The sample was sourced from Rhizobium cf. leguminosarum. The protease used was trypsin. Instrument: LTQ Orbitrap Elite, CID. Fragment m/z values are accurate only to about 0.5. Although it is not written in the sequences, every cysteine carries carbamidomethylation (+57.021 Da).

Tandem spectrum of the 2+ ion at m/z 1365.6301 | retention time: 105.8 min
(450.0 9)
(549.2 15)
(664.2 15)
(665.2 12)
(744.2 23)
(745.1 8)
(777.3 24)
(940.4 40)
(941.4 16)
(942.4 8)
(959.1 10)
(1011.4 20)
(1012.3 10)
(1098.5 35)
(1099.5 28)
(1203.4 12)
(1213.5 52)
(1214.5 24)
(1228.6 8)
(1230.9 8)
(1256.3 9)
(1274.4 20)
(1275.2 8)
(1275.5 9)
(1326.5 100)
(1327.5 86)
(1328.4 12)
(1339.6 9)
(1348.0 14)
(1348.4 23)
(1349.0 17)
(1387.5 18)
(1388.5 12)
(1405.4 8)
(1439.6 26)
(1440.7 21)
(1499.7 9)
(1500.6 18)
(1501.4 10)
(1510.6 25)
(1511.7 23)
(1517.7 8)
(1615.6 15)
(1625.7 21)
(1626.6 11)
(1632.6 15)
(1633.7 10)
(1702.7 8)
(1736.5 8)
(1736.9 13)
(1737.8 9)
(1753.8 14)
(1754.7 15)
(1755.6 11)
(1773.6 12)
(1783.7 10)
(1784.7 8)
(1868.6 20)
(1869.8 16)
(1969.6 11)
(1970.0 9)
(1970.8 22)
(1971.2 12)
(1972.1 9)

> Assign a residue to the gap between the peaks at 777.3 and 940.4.
Gap 163.1: tyrosine (Y), residue mass 163.1.

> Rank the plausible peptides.
  QFNADNATDQDAILDSAYLDVAGFR (very strong, 99%)

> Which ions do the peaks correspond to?
* 450.0 = y_4
* 549.2 = y_5
* 664.2 = y_6
* 777.3 = y_7
* 940.4 = y_8
* 1011.4 = y_9
* 1098.5 = y_10
* 1213.5 = y_11
* 1326.5 = y_12
* 1439.6 = y_13
* 1510.6 = y_14
* 1625.7 = y_15
* 1753.8 = y_16
* 1868.6 = y_17
* 1970.0 = y_18
* 1517.7 = b_14
* 1632.6 = b_15
* 744.2 = b_7-NH3
* 1203.4 = b_11-NH3
* 1274.4 = b_12-NH3
* 1387.5 = b_13-NH3
* 1500.6 = b_14-NH3
* 1615.6 = b_15-NH3
* 1702.7 = b_16-NH3
* 1773.6 = b_17-NH3
* 745.1 = b_7-NH3 isotope
* 941.4 = y_8 isotope
* 1012.3 = y_9 isotope
* 1099.5 = y_10 isotope
* 1214.5 = y_11 isotope
* 1275.2 = b_12-NH3 isotope
* 1327.5 = y_12 isotope
* 1388.5 = b_13-NH3 isotope
* 1440.7 = y_13 isotope
* 1501.4 = b_14-NH3 isotope
* 1511.7 = y_14 isotope
* 1626.6 = y_15 isotope
* 1633.7 = b_15 isotope
* 1754.7 = y_16 isotope
* 1869.8 = y_17 isotope

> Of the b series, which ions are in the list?
b14 and b15.

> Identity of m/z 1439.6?
The peak at m/z 1439.6 belongs to y_13, i.e. the last 13 residues (ILDSAYLDVAGFR), charge 1+.